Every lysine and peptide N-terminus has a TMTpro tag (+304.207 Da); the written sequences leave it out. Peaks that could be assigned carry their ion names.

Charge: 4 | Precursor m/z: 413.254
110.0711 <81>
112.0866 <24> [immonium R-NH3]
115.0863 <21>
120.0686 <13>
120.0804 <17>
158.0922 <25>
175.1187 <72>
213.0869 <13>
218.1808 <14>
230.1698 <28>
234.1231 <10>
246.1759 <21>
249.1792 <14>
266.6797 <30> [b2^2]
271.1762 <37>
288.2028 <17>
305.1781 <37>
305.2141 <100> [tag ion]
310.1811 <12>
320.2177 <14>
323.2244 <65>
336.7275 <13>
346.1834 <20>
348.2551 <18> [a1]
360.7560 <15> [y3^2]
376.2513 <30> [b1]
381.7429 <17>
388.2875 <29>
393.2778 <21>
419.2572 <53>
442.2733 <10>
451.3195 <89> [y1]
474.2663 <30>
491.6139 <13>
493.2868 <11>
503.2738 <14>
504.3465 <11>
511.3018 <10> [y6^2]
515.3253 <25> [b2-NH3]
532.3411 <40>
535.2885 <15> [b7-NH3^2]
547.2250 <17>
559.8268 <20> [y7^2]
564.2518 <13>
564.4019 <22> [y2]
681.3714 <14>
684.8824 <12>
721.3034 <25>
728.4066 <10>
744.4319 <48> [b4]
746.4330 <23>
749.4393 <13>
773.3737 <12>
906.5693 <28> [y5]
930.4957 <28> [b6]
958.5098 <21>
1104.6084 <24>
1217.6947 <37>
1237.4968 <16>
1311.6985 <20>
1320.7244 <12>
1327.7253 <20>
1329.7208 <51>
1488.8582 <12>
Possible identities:
* ARPDADRLK (secure, 99%)
Chemical formula: C59[13C]14H126N18[15N]4O20; Calculated monoisotopic mass: 1648.9870 Da; Explained intensity: 30%; Bond coverage: 7 of 8; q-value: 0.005; Protein match: Integrator complex subunit 13 (IntS13, Q8QZV7); Residues: 596-604; Protein's organism: Mus musculus; Observed mass: 1648.987 Da; Order not fixed by the main ion series: A5-D6

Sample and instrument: Source species: Mus musculus. Sample details: strain: C57BL/6J; genotype: wild type; mixed in run: ages 6, 15, 24 and 30 months. Protease for the digest: trypsin. Acquisition instrument: Orbitrap Fusion Lumos.